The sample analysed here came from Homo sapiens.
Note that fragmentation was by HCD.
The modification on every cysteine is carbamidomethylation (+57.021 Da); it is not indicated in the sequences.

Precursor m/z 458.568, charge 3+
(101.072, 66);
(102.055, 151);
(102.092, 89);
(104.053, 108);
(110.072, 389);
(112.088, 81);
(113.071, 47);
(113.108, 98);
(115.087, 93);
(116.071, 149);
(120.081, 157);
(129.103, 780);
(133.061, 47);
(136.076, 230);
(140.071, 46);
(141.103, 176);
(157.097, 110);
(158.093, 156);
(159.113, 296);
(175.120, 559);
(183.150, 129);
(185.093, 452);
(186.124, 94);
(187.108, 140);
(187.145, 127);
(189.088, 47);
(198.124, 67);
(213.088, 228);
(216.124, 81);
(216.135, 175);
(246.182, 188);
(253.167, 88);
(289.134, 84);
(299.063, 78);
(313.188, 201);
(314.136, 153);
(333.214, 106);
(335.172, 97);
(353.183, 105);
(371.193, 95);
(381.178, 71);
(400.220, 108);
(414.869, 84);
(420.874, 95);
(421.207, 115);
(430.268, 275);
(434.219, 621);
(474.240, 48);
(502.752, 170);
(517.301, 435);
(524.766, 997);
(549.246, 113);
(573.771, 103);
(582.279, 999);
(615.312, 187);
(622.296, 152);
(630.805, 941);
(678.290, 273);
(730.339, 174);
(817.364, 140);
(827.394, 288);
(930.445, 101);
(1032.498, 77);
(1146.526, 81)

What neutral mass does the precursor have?
1372.682 Da, calculated as (m/z − 1.00728) × 3.

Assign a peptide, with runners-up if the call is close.
#1 IPDTLREDQMR (very strong, 99%)

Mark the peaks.
mz,ion
582.279,y9++
524.766,y8++
630.805,y10++
434.219,y3+
175.120,y1+
185.093,PD-CO internal
678.290,y5+
213.088,PD internal
158.093,y1-NH3+
314.136,PDT internal
622.296,y10-NH3++
102.055,imm. E
817.364,y6-NH3+
183.150,a2+
421.207,y10+++ iso1
549.246,y4+
104.053,imm. M
573.771,y9-NH3++
930.445,y7-NH3+
420.874,y10+++
289.134,y2-NH3+
112.088,imm. R-NH3
1146.526,y9-NH3+
101.072,imm. Q
474.240,y7++